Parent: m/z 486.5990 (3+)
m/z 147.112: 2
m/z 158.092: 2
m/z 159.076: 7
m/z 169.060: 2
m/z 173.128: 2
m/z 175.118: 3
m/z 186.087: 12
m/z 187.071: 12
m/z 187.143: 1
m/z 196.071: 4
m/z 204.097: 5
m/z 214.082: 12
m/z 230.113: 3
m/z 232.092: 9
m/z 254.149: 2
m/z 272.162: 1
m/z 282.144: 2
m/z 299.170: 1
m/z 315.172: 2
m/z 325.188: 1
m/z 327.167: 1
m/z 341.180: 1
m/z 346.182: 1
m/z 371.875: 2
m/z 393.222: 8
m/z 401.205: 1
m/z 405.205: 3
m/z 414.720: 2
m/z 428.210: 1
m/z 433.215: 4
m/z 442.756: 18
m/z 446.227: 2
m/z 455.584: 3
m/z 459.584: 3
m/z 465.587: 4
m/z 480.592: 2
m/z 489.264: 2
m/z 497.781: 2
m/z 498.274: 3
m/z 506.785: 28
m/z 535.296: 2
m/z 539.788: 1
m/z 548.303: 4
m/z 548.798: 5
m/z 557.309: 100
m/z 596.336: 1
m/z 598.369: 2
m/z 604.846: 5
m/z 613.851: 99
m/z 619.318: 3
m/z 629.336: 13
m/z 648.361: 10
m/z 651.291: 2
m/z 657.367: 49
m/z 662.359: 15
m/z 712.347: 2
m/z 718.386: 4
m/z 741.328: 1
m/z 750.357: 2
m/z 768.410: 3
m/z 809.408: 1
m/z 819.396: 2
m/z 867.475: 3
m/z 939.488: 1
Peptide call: (+57.02)-SSLTQVRPVSGGGR
ID confidence: 85%
PTMs: carbamidomethylation on the N-terminus
Formula: C59H104N22O21
Monoisotopic mass: 1456.7746 Da
Share of listed intensity explained: 78%
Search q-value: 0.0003
Labelled peaks:
m/z 147.112: 2 = unassigned
m/z 158.092: 2 = y1-NH3
m/z 159.076: 7 = unassigned
m/z 169.060: 2 = unassigned
m/z 173.128: 2 = unassigned
m/z 175.118: 3 = y1
m/z 186.087: 12 = unassigned
m/z 187.071: 12 = unassigned
m/z 187.143: 1 = unassigned
m/z 196.071: 4 = unassigned
m/z 204.097: 5 = a2
m/z 214.082: 12 = b2-H2O
m/z 230.113: 3 = internal-TQ
m/z 232.092: 9 = b2
m/z 254.149: 2 = unassigned
m/z 272.162: 1 = unassigned
m/z 282.144: 2 = unassigned
m/z 299.170: 1 = unassigned
m/z 315.172: 2 = y7²⁺
m/z 325.188: 1 = unassigned
m/z 327.167: 1 = b3-H2O
m/z 341.180: 1 = internal-PVSG
m/z 346.182: 1 = y4
m/z 371.875: 2 = y11³⁺
m/z 393.222: 8 = y8²⁺
m/z 401.205: 1 = unassigned
m/z 405.205: 3 = unassigned
m/z 414.720: 2 = unassigned
m/z 428.210: 1 = b4-H2O
m/z 433.215: 4 = y5
m/z 442.756: 18 = y9²⁺
m/z 446.227: 2 = b4
m/z 455.584: 3 = unassigned
m/z 459.584: 3 = unassigned
m/z 465.587: 4 = unassigned
m/z 480.592: 2 = prec-H2O³⁺
m/z 489.264: 2 = unassigned
m/z 497.781: 2 = y10-H2O²⁺
m/z 498.274: 3 = y10-NH3²⁺
m/z 506.785: 28 = y10²⁺
m/z 535.296: 2 = unassigned
m/z 539.788: 1 = unassigned
m/z 548.303: 4 = unassigned
m/z 548.798: 5 = y11-NH3²⁺
m/z 557.309: 100 = y11²⁺
m/z 596.336: 1 = unassigned
m/z 598.369: 2 = unassigned
m/z 604.846: 5 = y12-H2O²⁺
m/z 613.851: 99 = y12²⁺
m/z 619.318: 3 = unassigned
m/z 629.336: 13 = y7
m/z 648.361: 10 = y13-H2O²⁺
m/z 651.291: 2 = unassigned
m/z 657.367: 49 = y13²⁺
m/z 662.359: 15 = unassigned
m/z 712.347: 2 = unassigned
m/z 718.386: 4 = unassigned
m/z 741.328: 1 = unassigned
m/z 750.357: 2 = unassigned
m/z 768.410: 3 = y8-NH3
m/z 809.408: 1 = unassigned
m/z 819.396: 2 = unassigned
m/z 867.475: 3 = y9-NH3
m/z 939.488: 1 = unassigned

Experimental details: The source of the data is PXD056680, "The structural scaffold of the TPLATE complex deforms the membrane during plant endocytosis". Source organism: Arabidopsis thaliana. Purified TPLATE complex crosslinked with DSSO in solution, reduced, alkylated, Trypsin/LysC digested; nanoLC on 50 cm μPAC C18 column, Orbitrap Fusion Lumos data-dependent acquisition with stepped HCD. The protein sample was treated with trypsin for digestion.